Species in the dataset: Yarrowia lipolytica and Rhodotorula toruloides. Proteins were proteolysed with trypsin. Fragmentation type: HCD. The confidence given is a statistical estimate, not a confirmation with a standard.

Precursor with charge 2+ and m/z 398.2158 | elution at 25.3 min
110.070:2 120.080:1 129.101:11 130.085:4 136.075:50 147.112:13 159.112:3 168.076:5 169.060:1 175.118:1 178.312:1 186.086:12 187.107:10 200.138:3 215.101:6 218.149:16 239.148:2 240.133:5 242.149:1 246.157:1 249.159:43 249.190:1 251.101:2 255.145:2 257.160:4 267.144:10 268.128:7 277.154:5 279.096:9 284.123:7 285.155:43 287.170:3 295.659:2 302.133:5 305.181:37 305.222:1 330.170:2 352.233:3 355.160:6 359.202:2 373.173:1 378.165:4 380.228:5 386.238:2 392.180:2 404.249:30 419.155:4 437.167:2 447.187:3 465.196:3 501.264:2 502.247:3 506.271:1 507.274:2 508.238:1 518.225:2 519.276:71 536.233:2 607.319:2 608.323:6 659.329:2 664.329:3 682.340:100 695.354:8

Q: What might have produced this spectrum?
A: IYDVSAK
Assignment confidence: secure

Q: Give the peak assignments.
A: 129.101 (y1-H2O), 130.085 (y1-NH3), 136.075 (imm. Y), 147.112 (y1), 159.112 (internal-VS-CO), 187.107 (internal-VS), 200.138 (y2-H2O), 215.101 (internal-DV), 218.149 (y2), 249.159 (a2), 251.101 (internal-YD-CO), 277.154 (b2), 279.096 (internal-YD), 284.123 (internal-DVS-H2O), 287.170 (y3-H2O), 302.133 (internal-DVS), 305.181 (y3), 373.173 (internal-DVSA), 378.165 (internal-YDV), 386.238 (y4-H2O), 392.180 (b3), 404.249 (y4), 465.196 (internal-YDVS), 501.264 (y5-H2O), 502.247 (y5-NH3), 519.276 (y5), 664.329 (y6-H2O), 682.340 (y6)